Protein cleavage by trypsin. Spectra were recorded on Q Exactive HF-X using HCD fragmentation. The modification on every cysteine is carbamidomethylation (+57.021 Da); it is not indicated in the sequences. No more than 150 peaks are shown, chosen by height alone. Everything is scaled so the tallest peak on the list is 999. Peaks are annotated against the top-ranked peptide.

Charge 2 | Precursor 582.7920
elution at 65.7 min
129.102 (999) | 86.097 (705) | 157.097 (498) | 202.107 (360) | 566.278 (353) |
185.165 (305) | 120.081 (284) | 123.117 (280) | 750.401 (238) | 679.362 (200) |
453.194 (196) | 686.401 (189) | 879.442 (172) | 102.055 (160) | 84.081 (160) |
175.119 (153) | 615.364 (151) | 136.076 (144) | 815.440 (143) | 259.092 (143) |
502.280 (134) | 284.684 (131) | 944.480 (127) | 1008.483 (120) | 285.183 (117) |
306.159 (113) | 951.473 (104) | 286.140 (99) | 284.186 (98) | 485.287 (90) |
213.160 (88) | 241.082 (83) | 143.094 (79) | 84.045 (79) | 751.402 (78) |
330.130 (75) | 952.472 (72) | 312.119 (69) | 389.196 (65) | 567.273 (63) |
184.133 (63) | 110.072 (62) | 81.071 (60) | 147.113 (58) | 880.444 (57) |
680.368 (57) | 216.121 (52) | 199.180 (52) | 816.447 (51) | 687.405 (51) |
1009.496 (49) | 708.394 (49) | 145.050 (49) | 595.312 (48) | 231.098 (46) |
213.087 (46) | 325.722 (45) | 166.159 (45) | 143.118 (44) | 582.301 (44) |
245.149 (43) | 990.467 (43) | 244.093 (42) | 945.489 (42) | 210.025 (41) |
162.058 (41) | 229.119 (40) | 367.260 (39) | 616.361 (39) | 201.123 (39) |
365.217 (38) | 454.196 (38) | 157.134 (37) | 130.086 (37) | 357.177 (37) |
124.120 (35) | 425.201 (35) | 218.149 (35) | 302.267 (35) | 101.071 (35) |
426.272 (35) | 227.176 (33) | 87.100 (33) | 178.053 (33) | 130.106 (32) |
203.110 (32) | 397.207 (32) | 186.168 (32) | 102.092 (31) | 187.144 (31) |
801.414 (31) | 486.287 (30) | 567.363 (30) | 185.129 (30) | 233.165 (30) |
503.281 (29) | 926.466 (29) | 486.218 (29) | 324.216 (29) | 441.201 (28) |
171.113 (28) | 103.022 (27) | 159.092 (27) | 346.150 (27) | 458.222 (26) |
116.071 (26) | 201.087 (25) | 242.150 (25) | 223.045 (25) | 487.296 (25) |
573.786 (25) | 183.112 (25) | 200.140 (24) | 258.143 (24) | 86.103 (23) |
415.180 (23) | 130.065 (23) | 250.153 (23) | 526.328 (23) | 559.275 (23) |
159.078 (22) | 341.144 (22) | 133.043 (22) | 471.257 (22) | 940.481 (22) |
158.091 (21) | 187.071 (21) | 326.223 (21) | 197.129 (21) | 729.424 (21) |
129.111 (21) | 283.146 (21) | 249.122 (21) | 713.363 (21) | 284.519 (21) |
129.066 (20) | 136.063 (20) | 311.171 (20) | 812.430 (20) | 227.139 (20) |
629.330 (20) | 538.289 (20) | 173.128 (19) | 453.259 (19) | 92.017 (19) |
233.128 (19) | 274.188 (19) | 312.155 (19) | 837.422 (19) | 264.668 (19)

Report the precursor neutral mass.
From (m/z − 1.00728) × 2 we get 1163.569 Da.

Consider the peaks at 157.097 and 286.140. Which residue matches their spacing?
The interval measures 129.043 and matches glutamate (E), residue mass 129.043.

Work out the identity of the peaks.
y1 +R: 175.119
y2 +M: 306.159
y3 +M[+15.9949]: 453.194
y4 +L: 566.278
y5 +L: 679.362
y6 +A: 750.401
y7 +E: 879.442
y8 +E: 1008.483
b2 +GV: 157.097
b3 +E: 286.140
b4 +E: 415.180
b5 +A: 486.218
b9: 990.467
y1-NH3: 158.091
y3-CH4SO: 389.196
y4-CH4SO: 502.280
y5-CH4SO: 615.364
y6-CH4SO: 686.401
y7-CH4SO: 815.440
y8-CH4SO: 944.480
b9-CH4SO: 926.466
a2: 129.102
a3: 258.143
a5: 458.222
precursor-H2O++: 573.786
internal-AL-CO: 157.134
internal-AL: 185.129
internal-LL-CO: 199.180
internal-EA: 201.087
internal-VE-CO: 201.123
internal-LL: 227.176
internal-VE: 229.119
internal-EE-CO: 231.098
internal-EE-H2O: 241.082
internal-EE: 259.092
internal-EEA-H2O: 312.119
internal-EEA: 330.130
imm. E-H2O: 84.045
imm. L/I: 86.097
imm. E: 102.055
imm. L/I iso1: 87.100
y3 iso1: 454.196
y4-CH4SO iso1: 503.281
y5 iso1: 680.368
y6-CH4SO iso1: 687.405
y6 iso1: 751.402
y7-CH4SO iso1: 816.447
y7 iso1: 880.444
y8-CH4SO iso1: 945.489

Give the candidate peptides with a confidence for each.
1. GVEEALLM[+15.9949]MR, fairly high, 90%
2. GVEEALLMM[+15.9949]R, very low, 5%

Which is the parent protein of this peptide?
peptidylprolyl isomerase (Esi_0187_0002, D7FP62), residues 150 to 159.

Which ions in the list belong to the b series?
b2, b3, b4, b5 and b9.